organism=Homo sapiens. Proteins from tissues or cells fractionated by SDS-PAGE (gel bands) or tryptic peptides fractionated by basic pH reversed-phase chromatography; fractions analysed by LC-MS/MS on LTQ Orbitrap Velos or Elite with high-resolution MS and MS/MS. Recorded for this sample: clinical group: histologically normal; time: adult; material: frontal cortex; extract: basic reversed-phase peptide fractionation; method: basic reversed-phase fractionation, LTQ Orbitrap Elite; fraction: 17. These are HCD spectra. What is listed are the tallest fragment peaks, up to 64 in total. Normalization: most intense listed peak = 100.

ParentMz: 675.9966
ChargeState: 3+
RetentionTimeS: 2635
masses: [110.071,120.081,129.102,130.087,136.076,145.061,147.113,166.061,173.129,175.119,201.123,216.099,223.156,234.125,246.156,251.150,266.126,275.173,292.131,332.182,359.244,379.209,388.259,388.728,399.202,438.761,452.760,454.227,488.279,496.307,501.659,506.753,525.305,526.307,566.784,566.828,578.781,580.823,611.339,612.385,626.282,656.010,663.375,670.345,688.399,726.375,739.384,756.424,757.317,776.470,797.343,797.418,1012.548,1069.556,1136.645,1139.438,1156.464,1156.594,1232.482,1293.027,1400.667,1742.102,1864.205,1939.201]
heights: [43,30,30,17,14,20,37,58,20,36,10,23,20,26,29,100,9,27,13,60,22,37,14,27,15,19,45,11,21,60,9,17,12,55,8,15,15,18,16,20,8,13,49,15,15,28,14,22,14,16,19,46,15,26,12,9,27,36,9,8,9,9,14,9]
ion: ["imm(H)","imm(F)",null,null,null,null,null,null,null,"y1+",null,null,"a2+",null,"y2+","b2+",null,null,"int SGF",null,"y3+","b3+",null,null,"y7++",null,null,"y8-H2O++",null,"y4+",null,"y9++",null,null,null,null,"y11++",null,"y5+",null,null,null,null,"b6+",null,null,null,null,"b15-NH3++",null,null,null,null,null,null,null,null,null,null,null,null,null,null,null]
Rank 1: LHQSGFSLSGSQADDHIAR - near certain
Modifications: none; Formula: C85H132N28O30; Calculated monoisotopic mass: 2024.9664 Da; Explained intensity: 32%; Bond coverage: 11 of 18; Protein's organism: Homo sapiens; Precursor neutral mass: 2024.968 Da; Order taken from the database: L1-H2, S4-F6, S7-L8, S9-G10, S11-Q12, A13-D14